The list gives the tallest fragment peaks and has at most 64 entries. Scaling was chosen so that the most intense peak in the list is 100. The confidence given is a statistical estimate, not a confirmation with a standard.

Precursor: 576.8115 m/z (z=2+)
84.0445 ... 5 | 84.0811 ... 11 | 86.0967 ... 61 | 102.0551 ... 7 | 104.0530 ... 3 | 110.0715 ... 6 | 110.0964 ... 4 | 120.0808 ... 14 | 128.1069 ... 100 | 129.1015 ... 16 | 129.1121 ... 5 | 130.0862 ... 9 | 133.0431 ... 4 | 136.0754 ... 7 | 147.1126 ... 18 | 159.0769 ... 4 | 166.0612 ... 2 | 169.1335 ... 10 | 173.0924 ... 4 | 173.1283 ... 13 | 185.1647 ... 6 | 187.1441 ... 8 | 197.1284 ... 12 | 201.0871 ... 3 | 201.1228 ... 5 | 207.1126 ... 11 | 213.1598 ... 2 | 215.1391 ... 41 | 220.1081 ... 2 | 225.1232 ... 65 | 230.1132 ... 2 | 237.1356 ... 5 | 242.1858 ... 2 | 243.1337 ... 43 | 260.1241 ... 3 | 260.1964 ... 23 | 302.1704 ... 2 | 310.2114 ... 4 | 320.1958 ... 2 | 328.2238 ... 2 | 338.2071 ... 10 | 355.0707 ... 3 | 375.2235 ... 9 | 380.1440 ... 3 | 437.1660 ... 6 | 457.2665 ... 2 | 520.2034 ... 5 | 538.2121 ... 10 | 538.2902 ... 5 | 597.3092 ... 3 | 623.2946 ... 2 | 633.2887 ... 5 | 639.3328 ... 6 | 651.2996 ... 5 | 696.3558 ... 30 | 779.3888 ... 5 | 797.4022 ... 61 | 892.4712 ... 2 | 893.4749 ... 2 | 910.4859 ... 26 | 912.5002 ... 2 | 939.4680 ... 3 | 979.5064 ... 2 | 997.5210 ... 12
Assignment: [+42.0106]-LSITGTYDLK
Chance of being right: 85%
Lower-ranked matches: -
Modified residues: acetylation on the N-terminus
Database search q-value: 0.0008
Source protein: Alpha-1-antitrypsin (SERPINA1, P01009)
Protein positions: 315-324
Species: Homo sapiens
Observed mass: 1151.608 Da
Interpreted peaks: 84.0811 = imm K-NH3; 86.0967 = imm L/I; 128.1069 = a1+; 129.1015 = y1-H2O+; 129.1121 = a1+ M+1; 130.0862 = y1-NH3+; 136.0754 = imm Y; 147.1126 = y1+; 159.0769 = int TG; 173.1283 = int SI-CO; 201.1228 = int SI; 215.1391 = a2+; 225.1232 = b2-H2O+; 242.1858 = y2-H2O+; 243.1337 = b2+; 260.1241 = int TGT; 260.1964 = y2+; 302.1704 = int SIT; 328.2238 = a3+; 338.2071 = b3-H2O+; 375.2235 = y3+; 380.1440 = int TYD; 437.1660 = int GTYD; 457.2665 = b4+; 538.2902 = y4+; 639.3328 = y5+; 696.3558 = y6+; 779.3888 = y7-H2O+; 797.4022 = y7+; 892.4712 = y8-H2O+; 893.4749 = y8-H2O+ M+1; 910.4859 = y8+; 979.5064 = y9-H2O+; 997.5210 = y9+

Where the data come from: The sample originates from Homo sapiens. Experimental condition: material: wound fluid; clinical group: fingertip amputation wound; treatment: silicone finger cap. Enzyme used for proteolysis: trypsin. Note that the instrument was Q Exactive HF.